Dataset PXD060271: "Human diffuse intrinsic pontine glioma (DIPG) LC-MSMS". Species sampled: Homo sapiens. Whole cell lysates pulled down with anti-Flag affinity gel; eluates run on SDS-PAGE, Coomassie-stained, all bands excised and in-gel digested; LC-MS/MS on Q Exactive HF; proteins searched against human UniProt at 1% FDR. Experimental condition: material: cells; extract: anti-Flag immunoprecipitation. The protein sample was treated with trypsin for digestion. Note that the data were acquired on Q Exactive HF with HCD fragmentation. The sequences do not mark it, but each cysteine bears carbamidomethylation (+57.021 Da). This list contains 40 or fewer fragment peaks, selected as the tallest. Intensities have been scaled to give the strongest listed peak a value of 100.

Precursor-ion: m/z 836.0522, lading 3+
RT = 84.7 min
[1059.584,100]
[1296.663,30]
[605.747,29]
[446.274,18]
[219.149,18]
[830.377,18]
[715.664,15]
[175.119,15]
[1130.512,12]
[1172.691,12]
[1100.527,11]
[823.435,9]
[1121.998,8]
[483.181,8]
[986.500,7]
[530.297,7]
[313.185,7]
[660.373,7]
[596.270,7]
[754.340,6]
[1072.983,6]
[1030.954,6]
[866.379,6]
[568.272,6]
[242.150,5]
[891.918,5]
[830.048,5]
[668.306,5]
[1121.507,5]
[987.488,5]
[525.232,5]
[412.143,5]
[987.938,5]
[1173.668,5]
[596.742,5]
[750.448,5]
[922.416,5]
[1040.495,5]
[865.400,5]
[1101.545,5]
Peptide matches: {"FVDGLMIHSGDPVNYYVDTAVR and a calcium ion in place of two protons (+37.947 Da), position not fixed by the fragments": "90%"}
Protein: Small ribosomal subunit protein uS3 (RPS3, P23396)
Protein positions: 152-173
Neutral mass: 2505.135 Da
Assignments: [(175.119, "y1+ +R"), (446.274, "y4+ +TAV"), (660.373, "y6+ +VD"), (823.435, "y7+ +Y"), (986.500, "y8+ +Y"), (1100.527, "y9+ +N"), (1296.663, "y11+ +PV"), (922.416, "y16++"), (987.938, "y17++ +M"), (1072.983, "y19++ +GL"), (715.664, "y19+++"), (1130.512, "y20++ +D"), (605.747, "b11++"), (1030.954, "b18++"), (1121.507, "y20-H2O++"), (1121.998, "y20-NH3++"), (596.742, "b11-H2O++"), (219.149, "a2+"), (830.048, "parent-H2O+++"), (830.377, "parent-NH3+++")]